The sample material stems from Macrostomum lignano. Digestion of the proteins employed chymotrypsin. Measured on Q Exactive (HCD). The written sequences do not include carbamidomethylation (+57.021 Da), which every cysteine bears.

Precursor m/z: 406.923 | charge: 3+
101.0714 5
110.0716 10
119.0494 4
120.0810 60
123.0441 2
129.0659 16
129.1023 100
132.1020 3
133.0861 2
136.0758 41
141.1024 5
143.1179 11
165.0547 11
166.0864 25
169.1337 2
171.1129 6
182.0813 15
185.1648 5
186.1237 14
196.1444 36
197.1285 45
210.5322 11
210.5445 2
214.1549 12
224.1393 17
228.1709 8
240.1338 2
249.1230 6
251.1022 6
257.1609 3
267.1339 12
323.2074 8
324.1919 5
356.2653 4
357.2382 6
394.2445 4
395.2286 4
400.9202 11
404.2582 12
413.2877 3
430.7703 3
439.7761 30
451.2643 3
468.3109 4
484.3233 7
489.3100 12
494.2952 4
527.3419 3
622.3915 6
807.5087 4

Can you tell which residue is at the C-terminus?
That is phenylalanine (F).

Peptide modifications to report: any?
No modifications to list.

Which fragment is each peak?
166.09	y1
267.13	y2
395.23	y3
494.30	y4
622.39	y5
807.51	y7
404.26	y7^2
439.78	y8^2
489.31	y9^2
527.34	b10^2
249.12	y2-H2O
430.77	y8-H2O^2
224.14	b2-H2O
323.21	b3-H2O
324.19	b3-NH3
394.24	b4-H2O
451.26	b5-H2O
101.07	a1
214.15	a2
400.92	precursor-H2O^3
257.16	int(AGK)
356.27	int(KKV)
413.29	int(GKKV)
120.08	immonium F

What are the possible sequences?
QIVAGKKVKTF [0.99]

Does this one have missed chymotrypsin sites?
No.

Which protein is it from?
VWFD domain-containing protein (BOX15_Mlig008746g5, A0A267G4B8), residues 1733 to 1743 (other genes whose proteins hold it: 2).

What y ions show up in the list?
y1, y2, y3, y4, y5, y7, y8 and y9.

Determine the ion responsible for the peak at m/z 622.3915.
The annotation at m/z 622.3915 is y5, which stands for the last 5 residues (KVKTF), charge 1+.